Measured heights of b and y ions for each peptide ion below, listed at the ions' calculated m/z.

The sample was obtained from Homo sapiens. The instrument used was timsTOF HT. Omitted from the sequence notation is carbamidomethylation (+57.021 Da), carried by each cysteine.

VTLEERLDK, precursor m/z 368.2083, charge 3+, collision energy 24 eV
262.140	22	y2
330.687	60	y5^2+
375.224	24	y3
395.209	77	y6^2+
451.751	37	y7^2+
502.275	26	y8^2+
531.325	19	y4
660.367	71	y5
789.410	100	y6
902.494	15	y7

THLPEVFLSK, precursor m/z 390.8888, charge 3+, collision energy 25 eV
234.145	33	y2
239.114	32	b2
247.652	53	y4^2+
347.229	50	y3
352.198	100	b3
449.251	21	b4
494.297	91	y4
578.293	67	b5
593.366	38	y5
677.362	62	b6
722.408	24	y6

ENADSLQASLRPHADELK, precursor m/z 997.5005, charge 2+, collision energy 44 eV
389.239	79	y3
575.304	100	y5
809.415	70	y7
965.516	86	y8
1078.600	80	y9
1165.632	41	y10

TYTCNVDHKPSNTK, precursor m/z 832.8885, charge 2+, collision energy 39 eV
265.118	27	b2
362.203	17	y3
366.166	11	b3
449.235	7	y4
526.197	8	b4
546.288	100	y5
640.240	13	b5
674.383	60	y6
739.308	11	b6
811.442	34	y7
854.335	28	b7
926.469	42	y8
991.394	15	b8
1025.537	11	y9
1119.489	27	b9
1139.580	10	y10
1216.542	12	b10
1299.611	13	y11
1303.574	10	b11
1400.659	8	y12
1417.616	7	b12
1518.664	8	b13

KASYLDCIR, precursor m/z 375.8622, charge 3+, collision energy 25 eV
288.203	46	y2
448.234	47	y3
450.235	53	b4
563.261	100	y4
563.319	32	b5
676.345	83	y5

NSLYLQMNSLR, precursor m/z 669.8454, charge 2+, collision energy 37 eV
202.082	13	b2
315.166	49	b3
375.235	28	y3
478.230	17	b4
489.278	31	y4
591.314	10	b5
620.318	63	y5
719.372	10	b6
748.377	37	y6
850.413	6	b7
861.461	100	y7
964.456	8	b8
1024.524	88	y8
1137.609	23	y9
1224.641	10	y10

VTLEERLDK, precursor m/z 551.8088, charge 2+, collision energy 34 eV
262.140	46	y2
375.224	12	y3
443.250	13	b4
531.325	28	y4
660.367	100	y5
728.394	22	b6
789.410	39	y6
841.478	15	b7
902.494	68	y7
956.505	27	b8
1003.542	73	y8